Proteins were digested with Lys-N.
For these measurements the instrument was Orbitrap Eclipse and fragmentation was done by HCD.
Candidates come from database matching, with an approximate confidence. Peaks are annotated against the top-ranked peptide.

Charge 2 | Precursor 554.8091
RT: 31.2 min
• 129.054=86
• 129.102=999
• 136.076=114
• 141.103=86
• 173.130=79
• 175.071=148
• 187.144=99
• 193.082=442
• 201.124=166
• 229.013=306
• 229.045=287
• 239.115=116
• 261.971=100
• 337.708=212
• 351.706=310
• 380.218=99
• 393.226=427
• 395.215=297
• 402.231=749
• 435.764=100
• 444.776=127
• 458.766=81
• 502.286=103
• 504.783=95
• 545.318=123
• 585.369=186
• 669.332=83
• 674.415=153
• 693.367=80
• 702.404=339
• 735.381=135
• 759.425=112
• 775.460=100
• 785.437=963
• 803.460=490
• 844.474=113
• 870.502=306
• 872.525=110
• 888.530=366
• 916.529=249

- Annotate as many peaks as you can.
  173.13 int. IS-CO | 175.07 y2-H2O | 193.08 y2 | 201.12 int. IS | 239.12 b2 | 351.71 b6(2+) | 393.23 b7-H2O(2+) | 395.22 b3 | 402.23 b7(2+) | 435.76 y8(2+) | 458.77 b8(2+) | 502.29 b9(2+) | 702.40 b6 | 775.46 a7 | 785.44 b7-H2O | 803.46 b7 | 870.50 y8 | 916.53 b8

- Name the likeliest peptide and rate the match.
  THRPPITISS, probability 99%

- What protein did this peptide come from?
  Neurofilament medium polypeptide (NEFM, P07197), residues 425 to 434.

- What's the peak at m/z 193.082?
  Ion: y2. m/z: 193.082. Corresponds to the last 2 residues (SS), charge 1+.

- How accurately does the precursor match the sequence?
  Against the calculated m/z of 554.8091, the error is 0.0 ppm.

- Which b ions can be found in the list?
  b2, b3, b6, b7, b8 and b9.